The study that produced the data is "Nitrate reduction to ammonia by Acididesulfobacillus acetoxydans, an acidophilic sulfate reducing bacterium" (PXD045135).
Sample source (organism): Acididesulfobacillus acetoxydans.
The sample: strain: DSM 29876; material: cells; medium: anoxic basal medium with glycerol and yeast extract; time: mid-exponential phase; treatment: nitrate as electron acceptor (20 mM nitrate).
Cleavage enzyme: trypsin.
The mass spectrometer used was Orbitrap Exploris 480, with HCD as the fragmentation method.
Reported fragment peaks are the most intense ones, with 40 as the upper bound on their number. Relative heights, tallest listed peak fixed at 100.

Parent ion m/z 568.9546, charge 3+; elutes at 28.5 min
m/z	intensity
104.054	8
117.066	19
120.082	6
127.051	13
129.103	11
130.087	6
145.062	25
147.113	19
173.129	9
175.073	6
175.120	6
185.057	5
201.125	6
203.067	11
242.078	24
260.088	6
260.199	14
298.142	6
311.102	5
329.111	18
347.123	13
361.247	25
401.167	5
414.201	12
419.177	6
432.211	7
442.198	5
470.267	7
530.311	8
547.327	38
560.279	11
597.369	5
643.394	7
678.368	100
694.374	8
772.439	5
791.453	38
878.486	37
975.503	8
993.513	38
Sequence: MQEQITAMELQNLR, probability 80%; something else, probability 20%
Neutral mass: 1703.842 Da
Annotation: immonium M at 104.054, y1 at 175.120, y4 at 530.311, y5 at 643.394, y6 at 772.439
Probably mixed in: GSDSIMWTLK (2+, m/z 569.29): b2 at 145.062, y1 at 147.113, b3 at 260.088, y2 at 260.199, b4 at 347.123, y3 at 361.247, y4 at 547.327, y5 at 678.368, y6 at 791.453, y7 at 878.486, y8 at 993.513